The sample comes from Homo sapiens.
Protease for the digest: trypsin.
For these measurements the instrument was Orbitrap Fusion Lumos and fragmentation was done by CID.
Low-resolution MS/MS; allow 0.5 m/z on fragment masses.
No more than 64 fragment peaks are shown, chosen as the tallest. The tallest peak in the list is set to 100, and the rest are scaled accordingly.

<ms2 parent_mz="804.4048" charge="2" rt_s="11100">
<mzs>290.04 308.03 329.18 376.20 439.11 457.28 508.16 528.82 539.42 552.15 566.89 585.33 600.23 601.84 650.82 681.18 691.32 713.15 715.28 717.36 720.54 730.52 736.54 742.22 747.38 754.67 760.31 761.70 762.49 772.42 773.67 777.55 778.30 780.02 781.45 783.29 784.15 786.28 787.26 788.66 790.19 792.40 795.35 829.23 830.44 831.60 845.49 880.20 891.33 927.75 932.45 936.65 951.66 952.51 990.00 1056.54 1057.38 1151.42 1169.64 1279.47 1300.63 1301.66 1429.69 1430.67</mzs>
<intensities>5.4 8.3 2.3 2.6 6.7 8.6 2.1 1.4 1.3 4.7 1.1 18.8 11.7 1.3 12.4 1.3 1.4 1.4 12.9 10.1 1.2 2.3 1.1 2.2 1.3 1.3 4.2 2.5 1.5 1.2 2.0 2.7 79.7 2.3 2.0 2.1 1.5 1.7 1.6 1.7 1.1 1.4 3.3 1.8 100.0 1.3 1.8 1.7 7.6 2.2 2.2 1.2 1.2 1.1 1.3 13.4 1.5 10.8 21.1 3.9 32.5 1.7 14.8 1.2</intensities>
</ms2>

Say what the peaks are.
308.03  y(2)
439.11  y(3)
552.15  y(4)
778.30  y(6)
891.33  y(7)
1151.42  y(9)
1279.47  y(10)
329.18  b(1)
457.28  b(2)
717.36  b(4)
830.44  b(5)
1056.54  b(7)
1169.64  b(8)
1300.63  b(9)
1429.69  b(10)
290.04  y(2)-18
760.31  y(6)-18
795.35  precursor-18^2+
831.60  b(5) M+1
1057.38  b(7) M+1
1301.66  b(9) M+1
1430.67  b(10) M+1

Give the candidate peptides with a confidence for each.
{"[+229.1629]-VQPYLPELMEC[+57.0215]": "99%"}